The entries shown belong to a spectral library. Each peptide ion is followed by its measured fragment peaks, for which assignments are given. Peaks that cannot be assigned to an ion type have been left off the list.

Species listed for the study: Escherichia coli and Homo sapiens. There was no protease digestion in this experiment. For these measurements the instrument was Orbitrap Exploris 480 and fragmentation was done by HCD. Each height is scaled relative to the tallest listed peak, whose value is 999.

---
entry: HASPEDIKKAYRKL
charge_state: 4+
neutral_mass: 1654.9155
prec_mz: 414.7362
masses: [110.071,132.102,136.076,209.104,296.135,340.562,381.238,389.750,410.235,410.484,453.801,510.346,567.855,579.364,623.363,632.379,637.257,650.400,680.902,778.496]
heights: [999,100,190,341,504,292,155,120,113,113,373,150,305,127,188,126,269,315,136,306]
ion: ["imm H","y1","imm Y","b2","b3","y8^3+","y6-NH3^2+","y6^2+","p-H2O^4+","p-NH3^4+","y7^2+","y8^2+","y9^2+","y4","y10-H2O^2+","y10^2+","b6","y5","y11^2+","y6"]
Posterior probability: 99%

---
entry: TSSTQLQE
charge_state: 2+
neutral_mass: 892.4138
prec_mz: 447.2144
masses: [130.050,148.061,161.092,171.077,189.087,258.109,259.092,276.119,299.135,317.146,359.155,372.176,377.166,487.213,505.225,600.296,618.308]
heights: [374,999,267,166,367,587,462,213,118,145,242,129,79,274,345,109,130]
ion: ["y1-H2O","y1","a2","b2-H2O","b2","b3-H2O","y2-NH3","b3","int STQ-H2O","int STQ","b4-H2O","y3-NH3","b4","b5-H2O","b5","b6-H2O","b6"]
Posterior probability: 99%

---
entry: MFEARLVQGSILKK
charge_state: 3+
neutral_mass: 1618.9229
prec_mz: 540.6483
masses: [120.081,129.102,130.087,147.113,173.129,201.124,242.186,251.121,257.197,275.208,279.117,388.292,606.893,635.302,645.434,662.415,662.906,671.415,735.941,736.442,744.949,748.379,756.469,773.488,847.449]
heights: [397,999,80,173,42,39,128,831,51,179,137,78,272,37,121,90,112,845,60,96,995,75,62,92,76]
ion: ["imm F","y1-H2O","y1-NH3","y1","int SI-CO","int SI","int LK","a2","y2-H2O","y2","b2","y3","y11^2+","b5","y6","y12-H2O^2+","y12-NH3^2+","y12^2+","y13-H2O^2+","y13-NH3^2+","y13^2+","b6","y7-NH3","y7","b7"]
Posterior probability: 99%

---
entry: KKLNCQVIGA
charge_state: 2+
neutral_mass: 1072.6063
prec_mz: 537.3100
masses: [147.076,242.150,257.197,260.160,331.145,349.686,358.200,370.282,399.222,407.734,445.188,464.276,587.329,698.368,715.392,786.468,796.452,797.440,814.460,910.520,927.545]
heights: [345,39,48,184,41,72,71,38,133,149,49,39,50,63,254,100,37,143,999,46,223]
ion: ["y2","y3-H2O","b2","y3","int LNC","b6-NH3^2+","b6^2+","b3","b7-NH3^2+","b7^2+","int NCQV","b8^2+","b5","b6-NH3","b6","a7","b7-H2O","b7-NH3","b7","b8-NH3","b8"]
Posterior probability: 99%